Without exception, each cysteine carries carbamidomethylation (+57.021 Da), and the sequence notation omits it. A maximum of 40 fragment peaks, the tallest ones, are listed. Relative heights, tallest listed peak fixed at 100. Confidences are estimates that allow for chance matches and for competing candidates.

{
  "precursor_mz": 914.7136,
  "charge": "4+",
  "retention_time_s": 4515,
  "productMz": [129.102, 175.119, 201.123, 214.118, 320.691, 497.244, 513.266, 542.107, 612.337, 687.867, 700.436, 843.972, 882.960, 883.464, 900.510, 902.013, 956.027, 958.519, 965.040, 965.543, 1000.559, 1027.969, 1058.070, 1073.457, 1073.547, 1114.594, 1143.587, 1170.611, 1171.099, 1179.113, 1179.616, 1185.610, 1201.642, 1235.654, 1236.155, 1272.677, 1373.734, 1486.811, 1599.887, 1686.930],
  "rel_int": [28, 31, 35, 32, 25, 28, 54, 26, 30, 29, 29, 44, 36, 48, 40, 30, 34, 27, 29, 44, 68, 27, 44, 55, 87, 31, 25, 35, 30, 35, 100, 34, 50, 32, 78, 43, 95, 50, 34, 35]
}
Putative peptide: VNGELVDACDLIENDAQLSIITAKDEEGLEIIR (prob. 99%)
Modified residues: only the fixed ones
Monoisotopic mass: 3654.8298 Da
Precursor error: -1.2 ppm
Intensity explained: 59%
Bond coverage: 18 of 32
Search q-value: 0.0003
Protein match: Threonine--tRNA ligase (thrS, Q8XE27)
Protein positions: 40-72
Protein's organism: Escherichia coli
Order taken from the database: V1-N2, G3-L5, D7-D10, N14-Q17, G28-I32
Ions assigned:
175.119: y1 +R
700.436: y6
958.519: y8 +EE
1073.547: y9 +D
1201.642: y10 +K
1272.677: y11 +A
1373.734: y12 +T
1486.811: y13 +I
1599.887: y14 +I
1686.930: y15 +S
843.972: y15^2
900.510: y16^2 +L
1114.594: y20^2
1179.113: y21^2 +E
1235.654: y22^2 +I
214.118: b2 +VN
513.266: b5 +GEL
612.337: b6 +V
1073.457: b10
956.027: y17-17^2
201.123: int. LS
1236.155: y22^2 isotope

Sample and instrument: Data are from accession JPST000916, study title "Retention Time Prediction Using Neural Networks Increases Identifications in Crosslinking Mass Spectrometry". Species sampled: Escherichia coli. Experimental condition: material: Fanconi anaemia monoubiquitin ligase complex; extract: SCX fractionation; fraction: SCX 25 to 28. For digestion, trypsin was used. Acquisition instrument: Q Exactive.